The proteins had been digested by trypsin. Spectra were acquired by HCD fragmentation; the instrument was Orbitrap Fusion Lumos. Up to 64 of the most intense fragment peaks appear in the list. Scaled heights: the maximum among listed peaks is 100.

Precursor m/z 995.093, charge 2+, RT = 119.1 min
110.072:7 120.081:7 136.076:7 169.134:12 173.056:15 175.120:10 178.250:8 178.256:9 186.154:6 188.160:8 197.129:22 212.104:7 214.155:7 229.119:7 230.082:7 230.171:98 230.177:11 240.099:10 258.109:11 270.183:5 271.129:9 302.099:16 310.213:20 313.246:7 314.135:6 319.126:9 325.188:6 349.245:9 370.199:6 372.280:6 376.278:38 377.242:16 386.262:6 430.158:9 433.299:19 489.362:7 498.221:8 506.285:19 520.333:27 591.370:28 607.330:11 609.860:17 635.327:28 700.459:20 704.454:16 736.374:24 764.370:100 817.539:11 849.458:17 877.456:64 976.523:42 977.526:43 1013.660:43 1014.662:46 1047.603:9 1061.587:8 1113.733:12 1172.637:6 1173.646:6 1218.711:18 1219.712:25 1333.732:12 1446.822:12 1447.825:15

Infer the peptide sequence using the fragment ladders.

Charge 2+ and m/z 995.093 put the neutral mass of the precursor at 1988.171 Da.

From the C-terminus, the y series, with water plus one proton (19.018) as its origin:
y1 376.278: +357.260 = K(+229.16)
y2 433.299: +57.021 = G
y3 520.333: +87.034 = S
y4 591.370: +71.037 = A
y5 704.454: +113.084 = L/I
y6 817.539: +113.085 = L/I
y8 1013.660: +196.121 = tentatively P + V, order unknown
From the end of the y ladder to the whole peptide (MH+): 975.52 = a stretch that the mass alone does not identify

In the b series, reading runs from the N-terminus and begins at a proton (1.007):
b1 377.242: +376.235 = F with the terminal +229.16
b2 506.285: +129.043 = E
b3 635.327: +129.042 = E
b4 764.370: +129.043 = E
b5 877.456: +113.086 = L/I
b6 976.523: +99.067 = V
b8 1172.637: +196.114 = tentatively P + V, order unknown

Result: [+229.1629]-FEEELV<196.114>LLASGK[+229.1629], incomplete where a mass is shown. Read L as L or I.

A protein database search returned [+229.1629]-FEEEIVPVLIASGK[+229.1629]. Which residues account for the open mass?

PV accounts for the 196.114 gap (calc. 196.121).
Its calculated mass is 1988.160 Da, and the precursor gives 1988.171.

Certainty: confident, 99%
Explained peaks: imm(F) (120.081); internal VP-CO (169.134); internal VP (197.129); cleaved tag (230.171); internal IVP (310.213); a1 (349.245); y1 (376.278); b1 (377.242); y2 (433.299); b2 (506.285); y3 (520.333); y4 (591.370); a3 (607.330); b3 (635.327); y5 (704.454); a4 (736.374); b4 (764.370); y6 (817.539); a5 (849.458); b5 (877.456); b6 (976.523); b6 iso1 (977.526); y8 (1013.660); y8 iso1 (1014.662); b8 (1172.637); b8 iso1 (1173.646)